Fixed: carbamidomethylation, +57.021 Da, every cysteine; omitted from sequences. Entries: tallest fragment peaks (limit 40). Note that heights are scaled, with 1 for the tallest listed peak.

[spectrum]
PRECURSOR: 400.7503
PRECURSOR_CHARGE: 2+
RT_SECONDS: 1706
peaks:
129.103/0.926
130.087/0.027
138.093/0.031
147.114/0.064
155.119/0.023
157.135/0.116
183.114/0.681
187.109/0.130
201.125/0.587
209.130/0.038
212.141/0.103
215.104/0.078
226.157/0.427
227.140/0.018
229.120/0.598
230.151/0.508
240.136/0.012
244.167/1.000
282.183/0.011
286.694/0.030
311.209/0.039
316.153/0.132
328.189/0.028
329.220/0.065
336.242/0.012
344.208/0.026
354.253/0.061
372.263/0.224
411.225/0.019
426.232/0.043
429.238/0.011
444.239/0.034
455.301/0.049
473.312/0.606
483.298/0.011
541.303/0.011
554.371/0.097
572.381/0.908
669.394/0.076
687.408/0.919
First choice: LDVTKPK [99%]
Mods: none
Elemental formula: C36H65N9O11
Precursor mass error: +7.1 ppm
Explained intensity: 88%
Bonds covered: 6 of 6
Protein's organism: Homo sapiens
Residues the ladder does not order: none
Fragment matches: 147.114 = y1 | 244.167 = y2 | 372.263 = y3 | 473.312 = y4 | 572.381 = y5 | 286.694 = y5^2+ | 687.408 = y6 | 344.208 = y6^2+ | 229.120 = b2 | 328.189 = b3 | 429.238 = b4 | 129.103 = y1-18 | 130.087 = y1-17 | 226.157 = y2-18 | 227.140 = y2-17 | 354.253 = y3-18 | 455.301 = y4-18 | 554.371 = y5-18 | 669.394 = y6-18 | 411.225 = b4-18 | 201.125 = a2 | 187.109 = DV-28 internal | 212.141 = TK-18 internal | 215.104 = DV internal | 230.151 = TK internal | 311.209 = VTK-18 internal | 316.153 = DVT internal | 329.220 = VTK internal

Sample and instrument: Sample origin: Homo sapiens. Note that fragmentation was by HCD.